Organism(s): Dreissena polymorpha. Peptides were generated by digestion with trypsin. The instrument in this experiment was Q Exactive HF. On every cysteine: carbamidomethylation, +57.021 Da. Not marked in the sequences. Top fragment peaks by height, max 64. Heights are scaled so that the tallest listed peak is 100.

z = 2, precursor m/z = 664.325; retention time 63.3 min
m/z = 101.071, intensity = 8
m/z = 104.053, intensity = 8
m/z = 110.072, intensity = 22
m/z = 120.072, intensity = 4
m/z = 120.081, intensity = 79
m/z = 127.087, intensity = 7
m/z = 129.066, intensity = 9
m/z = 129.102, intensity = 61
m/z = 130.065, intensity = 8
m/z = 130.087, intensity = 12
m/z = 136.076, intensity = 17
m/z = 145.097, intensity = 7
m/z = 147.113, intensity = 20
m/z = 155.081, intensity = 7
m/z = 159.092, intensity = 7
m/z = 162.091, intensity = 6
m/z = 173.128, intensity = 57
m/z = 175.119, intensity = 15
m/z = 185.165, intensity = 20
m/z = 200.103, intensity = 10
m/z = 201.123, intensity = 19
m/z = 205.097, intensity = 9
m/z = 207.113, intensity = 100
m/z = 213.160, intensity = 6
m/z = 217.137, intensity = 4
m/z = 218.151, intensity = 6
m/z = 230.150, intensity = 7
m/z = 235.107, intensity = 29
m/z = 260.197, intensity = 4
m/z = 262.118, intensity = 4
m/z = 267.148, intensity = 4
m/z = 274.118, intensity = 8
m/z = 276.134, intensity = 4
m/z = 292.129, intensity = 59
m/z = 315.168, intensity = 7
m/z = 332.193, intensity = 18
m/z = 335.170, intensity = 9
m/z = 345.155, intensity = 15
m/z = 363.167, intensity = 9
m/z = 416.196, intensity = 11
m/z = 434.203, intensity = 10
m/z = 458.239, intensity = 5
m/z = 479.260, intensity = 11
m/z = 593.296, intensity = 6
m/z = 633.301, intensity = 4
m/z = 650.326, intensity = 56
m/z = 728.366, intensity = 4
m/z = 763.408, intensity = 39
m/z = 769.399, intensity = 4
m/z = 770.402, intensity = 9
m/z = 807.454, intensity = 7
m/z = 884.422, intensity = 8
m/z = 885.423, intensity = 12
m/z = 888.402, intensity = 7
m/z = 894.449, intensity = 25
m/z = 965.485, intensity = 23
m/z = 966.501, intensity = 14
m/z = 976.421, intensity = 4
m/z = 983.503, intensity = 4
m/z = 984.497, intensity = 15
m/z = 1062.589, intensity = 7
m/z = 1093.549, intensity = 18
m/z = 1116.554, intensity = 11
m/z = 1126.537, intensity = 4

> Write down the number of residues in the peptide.
Number of residues: 13.

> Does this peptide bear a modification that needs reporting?
Negative.

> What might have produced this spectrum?
SFGAAMIGNFNAK
Probability: 99%

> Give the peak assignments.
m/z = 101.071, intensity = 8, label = internal GA-28
m/z = 104.053, intensity = 8, label = M immonium
m/z = 110.072, intensity = 22, label = unknown
m/z = 120.072, intensity = 4, label = unknown
m/z = 120.081, intensity = 79, label = F immonium
m/z = 127.087, intensity = 7, label = unknown
m/z = 129.066, intensity = 9, label = internal GA
m/z = 129.102, intensity = 61, label = y1-18
m/z = 130.065, intensity = 8, label = unknown
m/z = 130.087, intensity = 12, label = y1-17
m/z = 136.076, intensity = 17, label = unknown
m/z = 145.097, intensity = 7, label = unknown
m/z = 147.113, intensity = 20, label = y1
m/z = 155.081, intensity = 7, label = unknown
m/z = 159.092, intensity = 7, label = unknown
m/z = 162.091, intensity = 6, label = unknown
m/z = 173.128, intensity = 57, label = unknown
m/z = 175.119, intensity = 15, label = unknown
m/z = 185.165, intensity = 20, label = unknown
m/z = 200.103, intensity = 10, label = internal GAA
m/z = 201.123, intensity = 19, label = y2-17
m/z = 205.097, intensity = 9, label = internal FG
m/z = 207.113, intensity = 100, label = a2
m/z = 213.160, intensity = 6, label = unknown
m/z = 217.137, intensity = 4, label = unknown
m/z = 218.151, intensity = 6, label = y2
m/z = 230.150, intensity = 7, label = unknown
m/z = 235.107, intensity = 29, label = b2
m/z = 260.197, intensity = 4, label = unknown
m/z = 262.118, intensity = 4, label = internal NF
m/z = 267.148, intensity = 4, label = unknown
m/z = 274.118, intensity = 8, label = b3-18
m/z = 276.134, intensity = 4, label = internal FGA
m/z = 292.129, intensity = 59, label = b3
m/z = 315.168, intensity = 7, label = y3-17
m/z = 332.193, intensity = 18, label = y3
m/z = 335.170, intensity = 9, label = a4
m/z = 345.155, intensity = 15, label = b4-18
m/z = 363.167, intensity = 9, label = b4
m/z = 416.196, intensity = 11, label = b5-18
m/z = 434.203, intensity = 10, label = b5
m/z = 458.239, intensity = 5, label = unknown
m/z = 479.260, intensity = 11, label = y4
m/z = 593.296, intensity = 6, label = unknown
m/z = 633.301, intensity = 4, label = y6-17
m/z = 650.326, intensity = 56, label = y6
m/z = 728.366, intensity = 4, label = unknown
m/z = 763.408, intensity = 39, label = y7
m/z = 769.399, intensity = 4, label = unknown
m/z = 770.402, intensity = 9, label = unknown
m/z = 807.454, intensity = 7, label = unknown
m/z = 884.422, intensity = 8, label = unknown
m/z = 885.423, intensity = 12, label = unknown
m/z = 888.402, intensity = 7, label = unknown
m/z = 894.449, intensity = 25, label = y8
m/z = 965.485, intensity = 23, label = y9
m/z = 966.501, intensity = 14, label = unknown
m/z = 976.421, intensity = 4, label = unknown
m/z = 983.503, intensity = 4, label = unknown
m/z = 984.497, intensity = 15, label = unknown
m/z = 1062.589, intensity = 7, label = unknown
m/z = 1093.549, intensity = 18, label = y11
m/z = 1116.554, intensity = 11, label = unknown
m/z = 1126.537, intensity = 4, label = unknown